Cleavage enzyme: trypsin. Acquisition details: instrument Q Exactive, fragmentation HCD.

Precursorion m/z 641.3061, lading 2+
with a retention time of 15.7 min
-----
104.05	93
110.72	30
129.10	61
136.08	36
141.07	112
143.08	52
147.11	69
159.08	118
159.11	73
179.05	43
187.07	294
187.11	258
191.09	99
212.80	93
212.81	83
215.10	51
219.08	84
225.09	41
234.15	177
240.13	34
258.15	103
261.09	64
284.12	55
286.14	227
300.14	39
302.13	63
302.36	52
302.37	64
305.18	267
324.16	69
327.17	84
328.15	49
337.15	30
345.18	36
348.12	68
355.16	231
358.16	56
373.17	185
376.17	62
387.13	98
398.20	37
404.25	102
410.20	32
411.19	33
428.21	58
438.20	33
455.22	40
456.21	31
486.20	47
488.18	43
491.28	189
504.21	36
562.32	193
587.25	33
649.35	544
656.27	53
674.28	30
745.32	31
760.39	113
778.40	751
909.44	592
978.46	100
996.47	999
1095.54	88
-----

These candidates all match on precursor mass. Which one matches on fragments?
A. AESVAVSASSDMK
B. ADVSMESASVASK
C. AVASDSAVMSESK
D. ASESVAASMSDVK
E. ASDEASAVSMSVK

Pick B, ADVSMESASVASK. Matched b and y ions by option: 1 for A, 16 for B, 2 for C, 2 for D and 2 for E.

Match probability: 99%
Peak identities:
104.05	imm(M)
129.10	y1-H2O
147.11	y1
159.08	a2
159.11	internal VS-CO
187.07	b2
187.11	internal VS
191.09	internal SM-CO
215.10	internal DV
219.08	internal SM
234.15	y2
258.15	a3
261.09	internal ME
284.12	internal DVS-H2O
286.14	b3
302.13	internal DVS
305.18	y3
345.18	a4
348.12	internal SME
355.16	b4-H2O
373.17	b4
404.25	y4
455.22	y9^2+
486.20	b5-H2O
491.28	y5
504.21	b5
562.32	y6
649.35	y7
760.39	y8-H2O
778.40	y8
909.44	y9
978.46	y10-H2O
996.47	y10
1095.54	y11